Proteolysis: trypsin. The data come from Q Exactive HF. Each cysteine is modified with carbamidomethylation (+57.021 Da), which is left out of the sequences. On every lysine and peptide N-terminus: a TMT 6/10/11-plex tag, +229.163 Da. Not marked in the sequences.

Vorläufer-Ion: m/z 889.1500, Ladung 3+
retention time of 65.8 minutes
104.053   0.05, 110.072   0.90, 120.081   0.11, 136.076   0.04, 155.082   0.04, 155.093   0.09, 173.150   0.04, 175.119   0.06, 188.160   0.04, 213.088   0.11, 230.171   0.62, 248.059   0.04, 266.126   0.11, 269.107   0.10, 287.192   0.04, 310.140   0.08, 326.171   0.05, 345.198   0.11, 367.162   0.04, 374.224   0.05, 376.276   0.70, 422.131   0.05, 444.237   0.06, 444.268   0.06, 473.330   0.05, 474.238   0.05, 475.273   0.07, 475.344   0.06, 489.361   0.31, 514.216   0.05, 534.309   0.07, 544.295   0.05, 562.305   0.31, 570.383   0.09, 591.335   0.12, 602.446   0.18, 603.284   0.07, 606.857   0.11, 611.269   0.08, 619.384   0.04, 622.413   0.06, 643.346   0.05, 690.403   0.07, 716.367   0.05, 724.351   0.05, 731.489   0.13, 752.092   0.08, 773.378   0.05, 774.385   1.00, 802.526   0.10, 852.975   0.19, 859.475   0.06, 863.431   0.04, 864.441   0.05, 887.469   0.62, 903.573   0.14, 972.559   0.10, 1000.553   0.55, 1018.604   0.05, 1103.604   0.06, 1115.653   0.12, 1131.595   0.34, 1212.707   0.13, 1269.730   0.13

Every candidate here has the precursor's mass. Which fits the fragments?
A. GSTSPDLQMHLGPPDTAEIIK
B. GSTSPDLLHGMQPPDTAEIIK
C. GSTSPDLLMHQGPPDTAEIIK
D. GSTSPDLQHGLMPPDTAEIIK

The answer is GSTSPDLLMHQGPPDTAEIIK, option C.

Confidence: 99%
Fragment assignments:
ion	m/z
Imm-M	104.053
Imm-H	110.072
internal GP	155.082
internal PD	213.088
cleaved tag	230.171
internal HQ	266.126
internal MH	269.107
b1	287.192
internal PPD	310.140
internal PDL	326.171
internal GPPD	367.162
b2	374.224
y1	376.276
b3	475.273
y2	489.361
internal PDTAE	514.216
a4	534.309
b4-H2O	544.295
b4	562.305
y3	602.446
y9++	606.857
internal PPDTAE	611.269
y4	731.489
b6	774.385
y5	802.526
a7	859.475
b7	887.469
y6	903.573
a8	972.559
b8	1000.553
y7	1018.604
a9	1103.604
y8	1115.653
b9	1131.595
y9	1212.707
y10	1269.730